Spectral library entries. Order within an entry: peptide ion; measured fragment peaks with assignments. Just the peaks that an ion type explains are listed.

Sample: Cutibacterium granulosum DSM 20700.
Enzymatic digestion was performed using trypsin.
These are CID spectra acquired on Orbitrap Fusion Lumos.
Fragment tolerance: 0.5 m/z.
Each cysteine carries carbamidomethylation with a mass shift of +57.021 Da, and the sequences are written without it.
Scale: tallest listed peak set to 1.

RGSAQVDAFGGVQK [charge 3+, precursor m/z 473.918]
- 357.7 | 0.45 (b(7)^2+)
- 372.2 | 0.27 (b(4))
- 431.3 | 0.60 (y(4))
- 457.9 | 0.86 (b(9)-H2O^2+)
- 466.6 | 1.00 (b(9)^2+)
- 488.3 | 0.64 (y(5))
- 500.3 | 0.21 (b(5))
- 635.5 | 0.55 (y(6))
- 706.5 | 0.24 (y(7))
- 714.5 | 0.18 (b(7))
- 785.5 | 0.40 (b(8))
Chance of being right: 0.99

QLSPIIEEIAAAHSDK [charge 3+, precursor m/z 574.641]
- 225.1 | 0.03 (b(2)-NH3)
- 312.1 | 0.08 (b(3)-NH3)
- 349.2 | 0.04 (y(3))
- 465.4 | 0.18 (y(13)^3+)
- 486.3 | 0.03 (y(4))
- 494.4 | 0.13 (y(14)^3+)
- 522.3 | 0.09 (b(5)-NH3)
- 535.9 | 0.05 (y(10)^2+)
- 557.4 | 0.05 (y(5))
- 568.8 | 1.00 (p-H2O^3+)
- 592.4 | 0.10 (y(11)^2+)
- 628.3 | 0.07 (y(6))
- 652.6 | 0.09 (b(6))
- 697.3 | 0.22 (y(13)^2+)
- 699.3 | 0.07 (y(7))
- 700.4 | 0.04 (y(7) iso1)
- 741.0 | 0.26 (y(14)^2+)
Chance of being right: 0.99

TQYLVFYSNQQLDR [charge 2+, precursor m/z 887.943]
- 393.2 | 0.29 (b(3))
- 403.2 | 0.12 (y(3))
- 488.3 | 0.14 (b(4)-H2O)
- 506.3 | 0.24 (b(4))
- 531.3 | 0.35 (y(4))
- 587.3 | 0.12 (b(5)-H2O)
- 605.4 | 0.48 (b(5))
- 659.4 | 0.28 (y(5))
- 735.4 | 0.11 (b(6)-NH3)
- 752.5 | 0.34 (b(6))
- 773.4 | 0.50 (y(6))
- 774.5 | 0.17 (y(6) iso1)
- 860.5 | 0.70 (y(7))
- 861.4 | 0.19 (y(7) iso1)
- 897.5 | 0.17 (b(7)-H2O)
- 915.4 | 0.35 (b(7))
- 1023.5 | 0.48 (y(8))
- 1024.6 | 0.27 (y(8) iso1)
- 1116.6 | 0.08 (b(9))
- 1170.7 | 1.00 (y(9))
- 1171.6 | 0.34 (y(9) iso1)
- 1244.7 | 0.20 (b(10))
- 1245.7 | 0.15 (b(10) iso1)
- 1269.7 | 0.50 (y(10))
- 1372.8 | 0.08 (b(11))
- 1382.9 | 0.09 (y(11))
- 1545.8 | 0.15 (y(12))
- 1600.8 | 0.08 (b(13))
Chance of being right: 0.99